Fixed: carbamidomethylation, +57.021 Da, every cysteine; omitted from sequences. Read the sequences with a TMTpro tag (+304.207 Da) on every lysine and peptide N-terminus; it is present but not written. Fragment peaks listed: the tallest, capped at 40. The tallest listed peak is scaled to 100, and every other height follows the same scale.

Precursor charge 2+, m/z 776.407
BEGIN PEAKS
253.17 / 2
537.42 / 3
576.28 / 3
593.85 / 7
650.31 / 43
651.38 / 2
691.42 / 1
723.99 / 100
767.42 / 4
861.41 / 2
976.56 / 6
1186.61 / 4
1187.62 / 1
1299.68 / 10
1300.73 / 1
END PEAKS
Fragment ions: {"253.17": "y2", "576.28": "y5", "691.42": "y6", "861.41": "b4", "976.56": "b5", "1186.61": "b7", "1299.68": "b8", "767.42": "prec-H2O^2", "1187.62": "b7 iso1", "1300.73": "b8 iso1"}
Suggested sequence: FDFFDPLLFS - highly likely
Modified residues: only the fixed ones | Molecular formula: C72[13C]7H107N11[15N]2O19 | Calculated mass: 1550.7982 Da | Intensity explained: 18% | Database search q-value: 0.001 | From protein: Cytochrome P450 3A11 (Cyp3a11, Q64459) | Position in protein: 213-222 | Observed mass: 1550.799 Da

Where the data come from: The sample material stems from Mus musculus. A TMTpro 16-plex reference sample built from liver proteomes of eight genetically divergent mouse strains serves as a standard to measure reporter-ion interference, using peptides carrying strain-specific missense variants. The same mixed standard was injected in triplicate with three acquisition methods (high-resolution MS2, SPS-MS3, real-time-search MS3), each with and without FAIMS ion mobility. Conditions of this sample: material: liver; mixed channels: liver from 8 mouse strains (129S1/SvImJ, A/J, C57BL/6J, CAST/EiJ, NOD/ShiLtJ, NZO/HlLtJ, PWK/PhJ, WSB/EiJ). Proteins were cut into peptides with trypsin. Spectra were acquired by CID fragmentation; the instrument was Orbitrap Eclipse. Fragment tolerance: 0.5 m/z.